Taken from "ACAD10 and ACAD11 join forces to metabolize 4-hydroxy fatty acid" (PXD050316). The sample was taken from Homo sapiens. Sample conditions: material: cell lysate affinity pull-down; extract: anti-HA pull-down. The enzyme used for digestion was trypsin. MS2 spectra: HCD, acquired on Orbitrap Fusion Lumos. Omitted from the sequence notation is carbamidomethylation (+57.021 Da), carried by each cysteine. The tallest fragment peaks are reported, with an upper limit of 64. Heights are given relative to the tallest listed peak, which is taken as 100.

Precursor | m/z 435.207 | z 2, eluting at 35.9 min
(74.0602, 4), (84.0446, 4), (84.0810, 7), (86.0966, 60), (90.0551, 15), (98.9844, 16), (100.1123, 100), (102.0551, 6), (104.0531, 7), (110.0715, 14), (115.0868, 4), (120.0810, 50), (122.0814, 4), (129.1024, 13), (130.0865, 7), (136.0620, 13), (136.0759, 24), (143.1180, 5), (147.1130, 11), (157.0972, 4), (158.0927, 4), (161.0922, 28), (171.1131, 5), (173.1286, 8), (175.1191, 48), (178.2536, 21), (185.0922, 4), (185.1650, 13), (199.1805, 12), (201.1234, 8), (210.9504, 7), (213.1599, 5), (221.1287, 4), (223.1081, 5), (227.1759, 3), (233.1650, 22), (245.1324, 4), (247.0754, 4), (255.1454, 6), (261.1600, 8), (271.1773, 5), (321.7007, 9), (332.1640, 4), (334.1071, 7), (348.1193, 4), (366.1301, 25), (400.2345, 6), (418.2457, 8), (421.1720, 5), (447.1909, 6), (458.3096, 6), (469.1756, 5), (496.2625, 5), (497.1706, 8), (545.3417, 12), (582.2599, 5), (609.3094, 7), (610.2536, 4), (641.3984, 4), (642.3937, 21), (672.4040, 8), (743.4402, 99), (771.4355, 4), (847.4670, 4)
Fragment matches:
ion	m/z
immonium L/I	86.0966
y1	90.0551
immonium M	104.0531
immonium Y	136.0759
y2	161.0922
a2	223.1081
internal SDM	334.1071
b3-H2O	348.1193
b3	366.1301
internal SDMI	447.1909
a4	469.1756
b4	497.1706
a5	582.2599
b5	610.2536
Ranking: {"YSDMIVAA": 0.70}